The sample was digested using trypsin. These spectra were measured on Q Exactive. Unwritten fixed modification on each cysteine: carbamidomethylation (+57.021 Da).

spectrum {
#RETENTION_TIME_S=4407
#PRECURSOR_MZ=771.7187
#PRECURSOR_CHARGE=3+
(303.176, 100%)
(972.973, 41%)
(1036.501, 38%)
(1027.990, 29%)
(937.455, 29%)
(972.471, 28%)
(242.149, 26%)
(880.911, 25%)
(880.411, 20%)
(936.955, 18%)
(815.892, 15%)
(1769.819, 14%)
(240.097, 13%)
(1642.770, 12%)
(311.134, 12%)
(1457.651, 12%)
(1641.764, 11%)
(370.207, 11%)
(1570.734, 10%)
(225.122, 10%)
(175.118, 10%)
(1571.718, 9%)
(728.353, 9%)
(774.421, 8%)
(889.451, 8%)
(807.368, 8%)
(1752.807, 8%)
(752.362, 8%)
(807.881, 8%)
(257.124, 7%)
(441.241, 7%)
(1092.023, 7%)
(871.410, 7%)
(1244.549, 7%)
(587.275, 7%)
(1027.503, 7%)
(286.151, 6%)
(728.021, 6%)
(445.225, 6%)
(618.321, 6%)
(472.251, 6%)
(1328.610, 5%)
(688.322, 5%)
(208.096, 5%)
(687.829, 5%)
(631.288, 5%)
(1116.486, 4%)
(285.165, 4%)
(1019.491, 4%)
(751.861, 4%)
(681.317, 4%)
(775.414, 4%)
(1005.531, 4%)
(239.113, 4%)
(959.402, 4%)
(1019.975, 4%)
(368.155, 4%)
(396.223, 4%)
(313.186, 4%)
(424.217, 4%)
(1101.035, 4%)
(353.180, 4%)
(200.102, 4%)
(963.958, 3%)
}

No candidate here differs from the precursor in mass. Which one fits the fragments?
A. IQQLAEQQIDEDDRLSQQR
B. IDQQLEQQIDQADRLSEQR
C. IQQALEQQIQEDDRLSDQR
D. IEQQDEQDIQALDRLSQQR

C
Matched fragment ions of the b and y series: 11 for A, 2 for B, 17 for C and 2 for D.

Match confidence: very strong
Marked peaks: y1 (175.118); internal QA (200.102); b2-NH3 (225.122); b2 (242.149); internal QQ (257.124); y2-H2O (285.165); y2-NH3 (286.151); y2 (303.176); internal QAL (313.186); b3-NH3 (353.180); b3 (370.207); b4-NH3 (424.217); b4 (441.241); y7++ (445.225); internal DRLS (472.251); y5 (618.321); y10++ (631.288); y11++ (687.829); y12++ (751.861); y6 (774.421); y13-NH3++ (807.368); y13++ (815.892); y14-H2O++ (871.410); y14++ (880.411); y14++ isotope (880.911); y7 (889.451); y15++ (936.955); y15++ isotope (937.455); y16-NH3++ (963.958); y16++ (972.471); y16++ isotope (972.973); y17-H2O++ (1027.503); y17-NH3++ (1027.990); y17++ (1036.501); y18-NH3++ (1092.023); y9-NH3 (1116.486); y10-NH3 (1244.549)